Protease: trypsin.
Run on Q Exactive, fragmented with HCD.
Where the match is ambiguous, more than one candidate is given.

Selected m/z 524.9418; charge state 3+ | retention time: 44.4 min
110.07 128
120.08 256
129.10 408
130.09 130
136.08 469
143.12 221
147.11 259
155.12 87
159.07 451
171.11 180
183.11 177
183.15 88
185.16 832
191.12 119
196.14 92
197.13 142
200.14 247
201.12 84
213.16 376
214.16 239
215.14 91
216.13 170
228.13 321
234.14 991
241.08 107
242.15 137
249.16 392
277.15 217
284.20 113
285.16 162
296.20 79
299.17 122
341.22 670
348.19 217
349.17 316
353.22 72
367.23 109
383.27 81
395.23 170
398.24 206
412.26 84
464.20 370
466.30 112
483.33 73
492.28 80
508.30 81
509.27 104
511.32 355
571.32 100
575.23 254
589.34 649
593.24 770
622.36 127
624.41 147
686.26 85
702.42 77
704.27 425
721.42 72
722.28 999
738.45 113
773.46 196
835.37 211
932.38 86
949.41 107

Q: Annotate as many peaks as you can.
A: 722.28 y6+; 234.14 y2+; 185.16 a2+; 593.24 y5+; 341.22 b3+; 704.27 y6-H2O+; 129.10 y1-H2O+; 213.16 b2+; 464.20 y4+; 511.32 b5+; 228.13 internal VQ; 349.17 y3+; 147.11 y1+; 575.23 y5-H2O+; 200.14 internal VQ-CO; 214.16 internal QI-CO; 143.12 internal IG-CO; 835.37 y7+; 398.24 internal VQIG; 171.11 internal IG; 216.13 y2-H2O+; 285.16 internal GLN; 624.41 b6+; 242.15 internal QI; 130.09 y1-NH3+; 299.17 internal QIG; 738.45 b7+; 284.20 internal IGL; 949.41 y8+; 932.38 y8-NH3+; 412.26 internal QIGL; 483.33 a5+; 721.42 b7-NH3+

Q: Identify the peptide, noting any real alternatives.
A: LVQIGLNIEEDDSK (99%)

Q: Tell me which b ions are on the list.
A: b2, b3, b5, b6 and b7.

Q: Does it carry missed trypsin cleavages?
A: No missed cleavages.

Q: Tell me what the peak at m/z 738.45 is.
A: The ion b7+ gives the peak at m/z 738.45; it corresponds to the first 7 residues (LVQIGLN), charge 1+.

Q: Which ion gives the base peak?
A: The ion y6+ accounts for m/z 722.28: the last 6 residues (EEDDSK), charge 1+.